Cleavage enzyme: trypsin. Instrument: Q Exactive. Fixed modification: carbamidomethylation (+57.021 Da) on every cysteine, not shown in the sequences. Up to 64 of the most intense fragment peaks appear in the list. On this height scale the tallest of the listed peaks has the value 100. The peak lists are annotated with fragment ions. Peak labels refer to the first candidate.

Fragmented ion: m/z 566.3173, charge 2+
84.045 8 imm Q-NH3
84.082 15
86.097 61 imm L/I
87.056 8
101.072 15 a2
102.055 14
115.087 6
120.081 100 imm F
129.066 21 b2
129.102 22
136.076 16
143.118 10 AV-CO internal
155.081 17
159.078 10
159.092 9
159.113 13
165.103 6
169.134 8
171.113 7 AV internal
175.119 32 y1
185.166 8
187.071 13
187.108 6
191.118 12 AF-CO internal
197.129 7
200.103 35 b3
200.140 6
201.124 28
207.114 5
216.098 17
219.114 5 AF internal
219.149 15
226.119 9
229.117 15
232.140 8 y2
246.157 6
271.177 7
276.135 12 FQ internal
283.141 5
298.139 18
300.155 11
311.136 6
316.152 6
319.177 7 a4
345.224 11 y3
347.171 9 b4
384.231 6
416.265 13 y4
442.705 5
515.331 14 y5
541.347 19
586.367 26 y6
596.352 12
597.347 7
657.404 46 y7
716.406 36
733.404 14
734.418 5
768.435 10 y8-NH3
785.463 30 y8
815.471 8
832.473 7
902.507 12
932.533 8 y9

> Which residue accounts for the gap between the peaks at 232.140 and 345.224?
The peaks are 113.084 apart, matching leucine or isoleucine (L/I) with residue mass 113.084.

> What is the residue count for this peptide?
12 amino acid residues.

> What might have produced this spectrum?
1. GAAFQAAVALGR | 0.99

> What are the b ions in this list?
b2, b3 and b4.

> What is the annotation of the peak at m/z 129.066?
The ion b2 gives the peak at m/z 129.066; it corresponds to the first 2 residues (GA), charge 1+.